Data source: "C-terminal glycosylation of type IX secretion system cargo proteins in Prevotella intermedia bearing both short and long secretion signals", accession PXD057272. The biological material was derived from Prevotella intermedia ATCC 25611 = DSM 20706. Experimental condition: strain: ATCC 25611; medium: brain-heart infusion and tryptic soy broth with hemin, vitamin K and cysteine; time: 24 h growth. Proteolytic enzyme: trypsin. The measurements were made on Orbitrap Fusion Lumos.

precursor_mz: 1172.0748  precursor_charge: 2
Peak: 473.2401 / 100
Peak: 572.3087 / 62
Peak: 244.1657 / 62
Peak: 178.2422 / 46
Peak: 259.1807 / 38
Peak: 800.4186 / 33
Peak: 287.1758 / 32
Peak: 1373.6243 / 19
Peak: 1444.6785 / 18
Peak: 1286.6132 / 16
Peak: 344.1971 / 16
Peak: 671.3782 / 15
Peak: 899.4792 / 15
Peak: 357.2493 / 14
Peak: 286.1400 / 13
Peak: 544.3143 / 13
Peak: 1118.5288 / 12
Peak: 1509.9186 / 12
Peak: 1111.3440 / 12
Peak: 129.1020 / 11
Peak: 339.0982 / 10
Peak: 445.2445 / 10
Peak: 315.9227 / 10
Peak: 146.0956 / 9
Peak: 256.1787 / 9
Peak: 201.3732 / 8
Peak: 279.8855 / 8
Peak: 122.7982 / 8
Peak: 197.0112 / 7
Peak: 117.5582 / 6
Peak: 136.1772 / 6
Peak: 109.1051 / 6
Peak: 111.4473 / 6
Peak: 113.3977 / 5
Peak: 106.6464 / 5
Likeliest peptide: [Delta:H(2)C(2)]-LFGEVVEVASSADDNYTYLPK 90%
Modified residues: an acetaldehyde adduct on the N-terminus; Theoretical neutral mass: 2342.1318 Da; Matched intensity: 65%; Cleavages seen: 9 of 20; Protein match: Phosphoserine aminotransferase (serC, A0A2D3L5L3); Position in protein: 109-129; Order taken from the database: L1-F2, V8-A9, S10-Y18, P20-K21
Fragment matches:
Peak: 473.2401 / 100 "b4"
Peak: 572.3087 / 62 "b5"
Peak: 244.1657 / 62 "y2"
Peak: 178.2422 / 46 "?"
Peak: 259.1807 / 38 "a2"
Peak: 800.4186 / 33 "b7"
Peak: 287.1758 / 32 "b2"
Peak: 1373.6243 / 19 "y12"
Peak: 1444.6785 / 18 "?"
Peak: 1286.6132 / 16 "?"
Peak: 344.1971 / 16 "b3"
Peak: 671.3782 / 15 "b6"
Peak: 899.4792 / 15 "?"
Peak: 357.2493 / 14 "y3"
Peak: 286.1400 / 13 "GEV internal"
Peak: 544.3143 / 13 "a5"
Peak: 1118.5288 / 12 "?"
Peak: 1509.9186 / 12 "?"
Peak: 1111.3440 / 12 "?"
Peak: 129.1020 / 11 "y1-H2O"
Peak: 339.0982 / 10 "?"
Peak: 445.2445 / 10 "a4"
Peak: 315.9227 / 10 "?"
Peak: 146.0956 / 9 "?"
Peak: 256.1787 / 9 "?"
Peak: 201.3732 / 8 "?"
Peak: 279.8855 / 8 "?"
Peak: 122.7982 / 8 "?"
Peak: 197.0112 / 7 "?"
Peak: 117.5582 / 6 "?"
Peak: 136.1772 / 6 "?"
Peak: 109.1051 / 6 "?"
Peak: 111.4473 / 6 "?"
Peak: 113.3977 / 5 "?"
Peak: 106.6464 / 5 "?"